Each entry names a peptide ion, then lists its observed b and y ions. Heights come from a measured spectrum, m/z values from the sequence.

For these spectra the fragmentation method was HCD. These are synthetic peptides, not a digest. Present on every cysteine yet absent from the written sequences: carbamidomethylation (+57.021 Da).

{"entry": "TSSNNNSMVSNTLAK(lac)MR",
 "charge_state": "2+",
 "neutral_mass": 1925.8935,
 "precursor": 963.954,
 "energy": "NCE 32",
 "peaks": {"175.119": [6621, "y1"],"189.087": [714, "b2"],"306.159": [2069, "y2"],"390.162": [189, "b4"],"504.205": [325, "b5"],"506.276": [3770, "y3"],"577.313": [3511, "y4"],"690.397": [815, "y5"],"705.280": [255, "b7"],"791.444": [1440, "y6"],"811.378": [865, "b15²⁺"],"836.320": [211, "b8"],"869.914": [101, "y15²⁺"],"905.487": [4021, "y7"],"935.389": [82, "b9"],"992.519": [10000, "y8"],"1091.588": [7305, "y9"],"1222.628": [1724, "y10"],"1423.703": [431, "y12"],"1537.746": [712, "y13"]}}

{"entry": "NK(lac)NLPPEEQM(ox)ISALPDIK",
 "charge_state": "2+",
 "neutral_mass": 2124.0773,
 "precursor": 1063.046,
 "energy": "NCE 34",
 "peaks": {"147.113": [1155, "y1"],"260.197": [2484, "y2"],"315.166": [10000, "b2"],"375.224": [416, "y3"],"429.209": [7324, "b3"],"472.277": [3933, "y4"],"542.293": [2119, "b4"],"585.361": [598, "y5"],"656.398": [297, "y6"],"743.430": [831, "y7"],"792.403": [1818, "y14²⁺"],"856.514": [289, "y8"],"1131.608": [214, "y10"],"1486.746": [551, "y13"],"1583.799": [2079, "y14"]}}

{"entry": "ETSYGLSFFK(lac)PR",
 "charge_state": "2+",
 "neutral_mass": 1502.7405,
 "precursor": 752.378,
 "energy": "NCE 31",
 "peaks": {"175.119": [3279, "y1"],"231.098": [1591, "b2"],"272.172": [5239, "y2"],"318.130": [1147, "b3"],"472.288": [1853, "y3"],"619.356": [3674, "y4"],"637.332": [1098, "y10²⁺"],"738.330": [330, "b7"],"766.425": [5000, "y5"],"853.457": [10000, "y6"],"885.399": [34, "b8"],"966.541": [1459, "y7"],"1023.562": [7471, "y8"],"1186.625": [1777, "y9"],"1273.658": [1410, "y10"]}}

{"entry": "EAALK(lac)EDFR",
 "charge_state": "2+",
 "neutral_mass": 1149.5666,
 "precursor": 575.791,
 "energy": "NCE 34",
 "peaks": {"175.119": [2256, "y1"],"201.087": [2037, "b2"],"272.124": [1665, "b3"],"322.187": [8965, "y2"],"383.690": [1142, "y5²⁺"],"385.208": [118, "b4"],"437.214": [1791, "y3"],"440.232": [942, "y6²⁺"],"475.751": [127, "y7²⁺"],"566.257": [5811, "y4"],"766.373": [10000, "y5"],"879.457": [4773, "y6"],"950.494": [3794, "y7"],"1021.531": [358, "y8"]}}

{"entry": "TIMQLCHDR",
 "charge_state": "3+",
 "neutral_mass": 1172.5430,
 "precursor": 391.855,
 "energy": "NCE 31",
 "peaks": {"175.119": [6138, "y1"],"214.106": [441, "y3²⁺"],"215.139": [3325, "b2"],"290.146": [1956, "y2"],"294.121": [1068, "y4²⁺"],"346.180": [472, "b3"],"350.663": [768, "y5²⁺"],"414.693": [1510, "y6²⁺"],"427.205": [3213, "y3"],"474.238": [39, "b4"],"480.213": [9419, "y7²⁺"],"536.755": [346, "y8²⁺"],"587.235": [6021, "y4"],"700.320": [10000, "y5"],"828.378": [2566, "y6"],"959.419": [342, "y7"]}}

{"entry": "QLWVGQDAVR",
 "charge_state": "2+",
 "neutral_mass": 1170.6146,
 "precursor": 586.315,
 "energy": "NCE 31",
 "peaks": {"175.119": [4343, "y1"],"242.150": [2278, "b2"],"274.187": [207, "y2"],"345.224": [1077, "y3"],"428.229": [1692, "b3"],"460.251": [1622, "y4"],"465.743": [383, "y8²⁺"],"527.298": [108, "b4"],"584.319": [129, "b5"],"588.310": [936, "y5"],"645.331": [10000, "y6"],"744.400": [4817, "y7"],"930.479": [6846, "y8"],"1043.563": [152, "y9"]}}

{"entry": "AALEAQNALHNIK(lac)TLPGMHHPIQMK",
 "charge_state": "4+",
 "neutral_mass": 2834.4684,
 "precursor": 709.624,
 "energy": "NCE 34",
 "peaks": {"143.081": [2322, "b2"],"147.113": [1655, "y1"],"256.166": [2920, "b3"],"278.153": [1431, "y2"],"377.207": [515, "y6²⁺"],"385.208": [1160, "b4"],"406.212": [1007, "y3"],"445.737": [379, "y7²⁺"],"456.245": [330, "b5"],"519.296": [343, "y4"],"588.294": [5615, "y10²⁺"],"616.349": [6064, "y5"],"644.836": [899, "y11²⁺"],"652.010": [453, "y16³⁺"],"689.705": [378, "y17³⁺"],"695.360": [479, "y12²⁺"],"713.384": [816, "y18³⁺"],"751.398": [433, "y19³⁺"],"753.408": [2405, "y6"],"794.084": [328, "y20³⁺"],"795.418": [1211, "y13²⁺"],"817.763": [1960, "y21³⁺"],"851.960": [495, "y14²⁺"],"860.777": [777, "y22³⁺"],"890.466": [1028, "y7"],"908.982": [746, "y15²⁺"],"977.511": [1676, "y16²⁺"],"1021.507": [369, "y8"],"1034.053": [450, "y17²⁺"],"1078.528": [807, "y9"],"1126.593": [520, "y19²⁺"],"1175.581": [10000, "y10"],"1246.654": [527, "b12"],"1288.665": [643, "y11"],"1389.713": [1177, "y12"]}}

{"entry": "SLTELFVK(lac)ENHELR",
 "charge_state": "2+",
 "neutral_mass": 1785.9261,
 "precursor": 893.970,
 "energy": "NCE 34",
 "peaks": {"175.119": [2742, "y1"],"201.123": [4893, "b2"],"288.203": [2500, "y2"],"302.171": [1945, "b3"],"417.246": [949, "y3"],"431.214": [2190, "b4"],"499.257": [501, "y7²⁺"],"544.298": [1835, "b5"],"548.791": [681, "y8²⁺"],"554.305": [1517, "y4"],"622.325": [900, "y9²⁺"],"668.347": [3096, "y5"],"678.867": [748, "y10²⁺"],"691.366": [429, "b6"],"743.388": [500, "y11²⁺"],"797.390": [4929, "y6"],"997.506": [9219, "y7"],"1096.575": [7612, "y8"],"1243.643": [10000, "y9"],"1356.727": [3271, "y10"],"1485.770": [1187, "y11"],"1586.817": [1324, "y12"]}}

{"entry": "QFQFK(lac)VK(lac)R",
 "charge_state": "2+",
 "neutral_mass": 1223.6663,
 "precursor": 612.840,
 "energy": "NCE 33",
 "peaks": {"175.119": [10000, "y1"],"276.134": [1001, "b2"],"375.235": [1244, "y2"],"404.193": [378, "b3"],"474.303": [1766, "y3"],"548.811": [601, "y7²⁺"],"674.420": [1805, "y4"],"821.488": [3059, "y5"],"949.547": [1639, "y6"],"1096.615": [477, "y7"]}}

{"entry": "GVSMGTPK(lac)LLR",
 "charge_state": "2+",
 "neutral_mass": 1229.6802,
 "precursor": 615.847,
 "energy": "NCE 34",
 "peaks": {"157.097": [2922, "b2"],"175.119": [9844, "y1"],"244.129": [2969, "b3"],"288.203": [2450, "y2"],"349.732": [1594, "y5²⁺"],"375.170": [508, "b4"],"401.287": [522, "y3"],"698.456": [6968, "y5"],"799.504": [786, "y6"],"856.525": [10000, "y7"],"987.566": [2686, "y8"],"1074.598": [5425, "y9"]}}

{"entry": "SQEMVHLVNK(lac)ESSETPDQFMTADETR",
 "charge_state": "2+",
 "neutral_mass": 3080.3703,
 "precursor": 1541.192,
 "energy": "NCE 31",
 "peaks": {"175.119": [1539, "y1"],"216.098": [738, "b2"],"276.167": [5298, "y2"],"345.140": [3669, "b3"],"405.209": [9902, "y3"],"476.181": [4041, "b4"],"520.236": [1541, "y4"],"575.249": [1099, "b5"],"591.273": [2102, "y5"],"692.321": [4768, "y6"],"712.308": [6855, "b6"],"823.361": [2175, "y7"],"825.392": [10000, "b7"],"924.461": [9292, "b8"],"970.430": [501, "y8"],"1038.504": [2140, "b9"],"1098.488": [8628, "y9"],"1213.515": [472, "y10"],"1238.620": [2195, "b10"],"1246.059": [1730, "b21²⁺"],"1254.071": [9609, "y21²⁺"],"1303.606": [781, "y22²⁺"],"1310.568": [9292, "y11"],"1339.091": [716, "b23²⁺"],"1367.662": [3486, "b11"],"1369.126": [272, "y23²⁺"],"1411.616": [3037, "y12"],"1454.694": [172, "b12"],"1497.676": [366, "y25²⁺"],"1540.658": [549, "y13"],"1627.690": [1407, "y14"],"1670.769": [701, "b14"],"1714.722": [2871, "y15"],"1771.817": [3093, "b15"],"1843.765": [2321, "y16"],"1983.896": [317, "b17"]}}

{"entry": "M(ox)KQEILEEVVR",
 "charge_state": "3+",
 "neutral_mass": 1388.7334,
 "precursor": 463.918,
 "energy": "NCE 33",
 "peaks": {"175.119": [3547, "y1"],"187.132": [117, "y3²⁺"],"267.123": [403, "b4²⁺"],"274.187": [1688, "y2"],"276.138": [1201, "b2"],"323.665": [182, "b5²⁺"],"372.716": [65, "y6²⁺"],"373.256": [2720, "y3"],"404.196": [1046, "b3"],"502.298": [5889, "y4"],"533.239": [3772, "b4"],"631.341": [10000, "y5"],"646.323": [2522, "b5"],"744.425": [4316, "y6"],"759.407": [384, "b6"],"857.509": [128, "y7"],"888.450": [69, "b7"]}}